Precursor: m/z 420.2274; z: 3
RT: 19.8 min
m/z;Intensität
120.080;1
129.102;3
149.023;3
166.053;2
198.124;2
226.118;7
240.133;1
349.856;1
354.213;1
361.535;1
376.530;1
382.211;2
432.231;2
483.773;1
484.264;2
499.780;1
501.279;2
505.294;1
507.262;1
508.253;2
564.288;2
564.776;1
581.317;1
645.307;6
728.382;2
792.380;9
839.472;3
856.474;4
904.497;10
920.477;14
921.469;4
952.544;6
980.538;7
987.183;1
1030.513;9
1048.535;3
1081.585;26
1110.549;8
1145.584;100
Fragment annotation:
y1+ +M[Oxidation] 166.053
y4+ +RSV 508.253
y5+ +H 645.307
y6+ +F 792.380
y7+ +K 920.477
y8+ +Q 1048.535
y9+ +P 1145.584
y5-CH4SO+ 581.317
y6-CH4SO+ 728.382
y7-CH4SO+ 856.474
y8-H2O+ 1030.513
y9-CH4SO+ 1081.585
y9-H2O++ 564.288
internal PQ-CO 198.124
internal PQ 226.118
internal PQK 354.213
internal PQKF 501.279
imm. F 120.080
Candidate peptides:
1. IPQKFHRSVM[Oxidation] (confidence 99%)
PTMs: oxidation on M10 | Theoretical neutral mass: 1257.6652 Da | Precursor error: -3.8 ppm | Backbone bonds with an ion: 7 of 9 | From protein: Vigilin (HDLBP, Q00341) | Organism: Homo sapiens | Observed mass: 1257.660 Da | Residues the ladder does not order: R7-V9

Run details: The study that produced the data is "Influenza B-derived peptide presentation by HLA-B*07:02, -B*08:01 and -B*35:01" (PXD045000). Taxon: Homo sapiens. Sample details: strain: C1R.B*07:02; material: B-lymphoblastoid cells; genotype: transfected with HLA-B*07:02; treatment: uninfected; extract: HLA class I peptides immunopurified with W6/32 antibody; fraction: pool 2. Was there a digestion step? No, the peptides were measured without protease treatment. Instrument of acquisition: Q Exactive.